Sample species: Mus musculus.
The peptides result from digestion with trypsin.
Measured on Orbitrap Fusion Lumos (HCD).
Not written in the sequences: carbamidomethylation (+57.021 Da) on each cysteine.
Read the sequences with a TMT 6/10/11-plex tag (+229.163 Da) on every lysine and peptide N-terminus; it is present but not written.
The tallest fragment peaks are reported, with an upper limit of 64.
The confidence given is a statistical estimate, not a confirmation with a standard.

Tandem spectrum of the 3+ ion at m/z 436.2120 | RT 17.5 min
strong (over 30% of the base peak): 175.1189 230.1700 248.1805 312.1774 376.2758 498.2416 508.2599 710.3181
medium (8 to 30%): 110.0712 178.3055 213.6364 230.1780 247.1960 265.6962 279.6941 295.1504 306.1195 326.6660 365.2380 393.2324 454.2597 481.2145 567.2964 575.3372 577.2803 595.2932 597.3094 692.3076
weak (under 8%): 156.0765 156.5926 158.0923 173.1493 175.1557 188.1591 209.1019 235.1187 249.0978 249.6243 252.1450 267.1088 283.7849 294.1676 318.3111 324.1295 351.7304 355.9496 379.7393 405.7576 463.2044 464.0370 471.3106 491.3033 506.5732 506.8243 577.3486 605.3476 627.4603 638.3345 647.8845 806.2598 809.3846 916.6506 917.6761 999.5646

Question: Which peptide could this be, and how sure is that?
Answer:
- YDSDVGEHR - 99%

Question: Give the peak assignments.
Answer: {"intact tag": 230.17, "b4": 710.32, "y4": 498.24, "y1": 175.12, "b2": 508.26, "y2": 312.18, "b1": 393.23, "b3": 595.29, "immonium H": 110.07, "b4-H2O": 692.31, "b3-H2O": 577.28, "y2-NH3": 295.15, "a1": 365.24, "int(GEH-H2O)": 306.12, "y5": 597.31, "a3": 567.30, "y4-NH3": 481.21, "int(EH-H2O)": 249.10, "y4++": 249.62, "y2++": 156.59, "y1-NH3": 158.09, "int(GEH)": 324.13, "b5": 809.38, "y2-H2O": 294.17, "int(EH)": 267.11}

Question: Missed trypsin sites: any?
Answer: Zero missed sites.

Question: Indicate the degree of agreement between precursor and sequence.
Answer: Referenced to the computed m/z of 436.2124, the error is -0.8 ppm.